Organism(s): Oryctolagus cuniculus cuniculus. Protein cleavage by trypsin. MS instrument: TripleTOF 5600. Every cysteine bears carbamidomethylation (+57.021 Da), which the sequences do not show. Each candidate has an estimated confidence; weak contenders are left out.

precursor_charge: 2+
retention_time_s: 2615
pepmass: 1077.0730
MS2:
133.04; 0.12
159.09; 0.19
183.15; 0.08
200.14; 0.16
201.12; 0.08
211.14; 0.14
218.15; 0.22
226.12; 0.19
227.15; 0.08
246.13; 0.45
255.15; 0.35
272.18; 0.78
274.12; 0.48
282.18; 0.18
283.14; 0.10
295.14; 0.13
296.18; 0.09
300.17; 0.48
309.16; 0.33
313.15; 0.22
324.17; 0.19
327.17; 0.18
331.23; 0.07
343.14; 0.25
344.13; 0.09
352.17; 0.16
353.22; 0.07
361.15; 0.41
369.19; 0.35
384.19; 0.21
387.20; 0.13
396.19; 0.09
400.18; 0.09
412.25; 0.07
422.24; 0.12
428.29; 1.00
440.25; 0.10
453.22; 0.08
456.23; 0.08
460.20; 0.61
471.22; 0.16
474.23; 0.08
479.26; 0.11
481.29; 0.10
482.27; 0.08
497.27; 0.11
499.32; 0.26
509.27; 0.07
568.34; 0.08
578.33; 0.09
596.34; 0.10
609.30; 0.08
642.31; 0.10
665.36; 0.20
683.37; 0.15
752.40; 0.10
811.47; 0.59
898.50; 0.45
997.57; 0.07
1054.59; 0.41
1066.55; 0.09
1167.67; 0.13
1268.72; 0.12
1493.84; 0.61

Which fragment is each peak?
218.15 is y2 +AK, 331.23 is y3 +L, 428.29 is y4 +P, 499.32 is y5 +A, 811.47 is y8 +PSQ, 898.50 is y9 +S, 997.57 is y10 +V, 1054.59 is y11 +G, 1167.67 is y12 +I, 1268.72 is y13 +T, 1493.84 is y16 +PGA, 300.17 is b2 +WL, 460.20 is b3 +C, 642.31 is b5-H2O, 272.18 is a2, 183.15 is int. PL-CO, 211.14 is int. PL, 226.12 is int. PGA, 246.13 is int. LC-CO, 274.12 is int. LC, 282.18 is int. APL, 295.14 is int. PSQ-H2O, 313.15 is int. PSQ, 327.17 is int. PGAT, 343.14 is int. CLS-H2O, 353.22 is int. APLA, 361.15 is int. CLS, 384.19 is int. PSQA, 387.20 is int. LCL, 400.18 is int. SPSQ, 440.25 is int. PGATI, 497.27 is int. PGATIG, 133.04 is Imm-C(cam), 159.09 is Imm-W

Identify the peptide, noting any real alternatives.
#1 WLCLSPGATIGVSPSQAPLAK | 0.99

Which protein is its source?
Peptidase M60 domain-containing protein (A0A5F9CFD8), residues 84 to 104 (other genes whose proteins hold it: 2).